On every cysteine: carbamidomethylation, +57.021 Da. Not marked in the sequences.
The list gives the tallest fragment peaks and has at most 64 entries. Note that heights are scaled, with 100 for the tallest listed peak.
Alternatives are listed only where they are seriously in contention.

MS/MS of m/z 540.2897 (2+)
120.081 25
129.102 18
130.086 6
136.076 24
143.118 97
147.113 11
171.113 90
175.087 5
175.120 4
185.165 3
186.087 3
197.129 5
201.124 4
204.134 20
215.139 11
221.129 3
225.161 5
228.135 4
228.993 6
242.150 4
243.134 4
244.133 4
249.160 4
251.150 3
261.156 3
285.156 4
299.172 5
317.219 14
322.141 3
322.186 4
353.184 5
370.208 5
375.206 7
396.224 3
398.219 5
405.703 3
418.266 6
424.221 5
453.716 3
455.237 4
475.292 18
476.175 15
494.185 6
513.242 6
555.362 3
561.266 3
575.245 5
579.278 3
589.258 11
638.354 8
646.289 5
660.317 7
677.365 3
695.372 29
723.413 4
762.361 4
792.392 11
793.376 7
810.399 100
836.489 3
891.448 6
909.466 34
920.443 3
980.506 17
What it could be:
- VAVN(deam)GYGTIGK - 99%
Calculated monoisotopic mass: 1078.5659 Da
Intensity explained: 72%
Order not fixed by the main ion series: none
Annotation:
120.081 25 unknown
129.102 18 y1-H2O
130.086 6 y1-NH3
136.076 24 imm Y
143.118 97 a2
147.113 11 y1
171.113 90 b2
175.087 5 unknown
175.120 4 unknown
185.165 3 unknown
186.087 3 unknown
197.129 5 internal-TI-H2O
201.124 4 unknown
204.134 20 y2
215.139 11 internal-TI
221.129 3 unknown
225.161 5 unknown
228.135 4 unknown
228.993 6 unknown
242.150 4 unknown
243.134 4 unknown
244.133 4 unknown
249.160 4 unknown
251.150 3 unknown
261.156 3 unknown
285.156 4 unknown
299.172 5 unknown
317.219 14 y3
322.141 3 internal-YGT
322.186 4 unknown
353.184 5 unknown
370.208 5 unknown
375.206 7 unknown
396.224 3 unknown
398.219 5 unknown
405.703 3 y8++
418.266 6 y4
424.221 5 b5-H2O
453.716 3 unknown
455.237 4 y9++
475.292 18 y5
476.175 15 unknown
494.185 6 unknown
513.242 6 unknown
555.362 3 unknown
561.266 3 unknown
575.245 5 unknown
579.278 3 unknown
589.258 11 unknown
638.354 8 y6
646.289 5 unknown
660.317 7 unknown
677.365 3 y7-H2O
695.372 29 y7
723.413 4 unknown
762.361 4 unknown
792.392 11 y8-H2O
793.376 7 y8-NH3
810.399 100 y8
836.489 3 unknown
891.448 6 unknown
909.466 34 y9
920.443 3 unknown
980.506 17 y10

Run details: Sample conditions: organism: Metallosphaera javensis; material: whole cells; treatment: none (host monoculture). Proteins were subjected to digestion with trypsin. The fragmentation method was HCD, and the measurements were made on Orbitrap Exploris 480.